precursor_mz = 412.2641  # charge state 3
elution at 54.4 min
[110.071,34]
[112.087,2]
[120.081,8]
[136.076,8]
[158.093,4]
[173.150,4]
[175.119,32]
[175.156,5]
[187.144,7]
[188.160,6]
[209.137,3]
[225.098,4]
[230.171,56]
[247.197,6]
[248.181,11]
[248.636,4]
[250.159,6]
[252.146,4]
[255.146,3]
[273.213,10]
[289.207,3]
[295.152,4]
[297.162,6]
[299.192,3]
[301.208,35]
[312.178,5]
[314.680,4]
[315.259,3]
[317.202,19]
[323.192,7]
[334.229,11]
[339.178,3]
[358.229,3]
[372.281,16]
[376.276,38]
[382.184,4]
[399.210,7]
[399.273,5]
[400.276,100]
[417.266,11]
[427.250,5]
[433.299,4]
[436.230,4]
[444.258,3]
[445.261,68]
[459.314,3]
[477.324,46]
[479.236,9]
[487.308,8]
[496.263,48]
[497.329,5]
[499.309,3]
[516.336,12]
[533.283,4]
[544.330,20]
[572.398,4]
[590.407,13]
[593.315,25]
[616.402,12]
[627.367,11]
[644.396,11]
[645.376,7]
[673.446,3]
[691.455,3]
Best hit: (tmt)-SQVTLTK(tmt)
Certainty: very high
Close rivals: -
Modified residues: a TMT 6/10/11-plex tag on the N-terminus and a TMT 6/10/11-plex tag on K7 | Calculated monoisotopic mass: 1233.7698 Da | Mass error: +0.5 ppm | Cleavages seen: 6 of 6 | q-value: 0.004 | Species: Homo sapiens | Precursor neutral mass: 1233.770 Da
Ions assigned: whole tag (230.171); a1+ (289.207); b1+ (317.202); y1+ (376.276); a2+ (417.266); b2-H2O+ (427.250); b2+ (445.261); y2-H2O+ (459.314); y2+ (477.324); a3+ (516.336); b3+ (544.330); y3-H2O+ (572.398); y3+ (590.407); b4-H2O+ (627.367); b4+ (645.376); y4-H2O+ (673.446); y4+ (691.455)
Apparently also in the isolation window: (tmt)-AVPFPPSHR [z=3] - y1+ (175.119); y2+ (312.178); y3+ (399.210); b2+ (400.276); y4+ (496.263); b3+ (497.329); y5+ (593.315); b4+ (644.396)

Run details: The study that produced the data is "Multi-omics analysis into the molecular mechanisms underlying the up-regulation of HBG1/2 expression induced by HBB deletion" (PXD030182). Sample source (organism): Homo sapiens. Sample conditions: strain: HUDEP2; material: cells; mixed conditions: wild type and HBB knockout. Protein cleavage by trypsin. Which instrument and fragmentation? LTQ Orbitrap and HCD.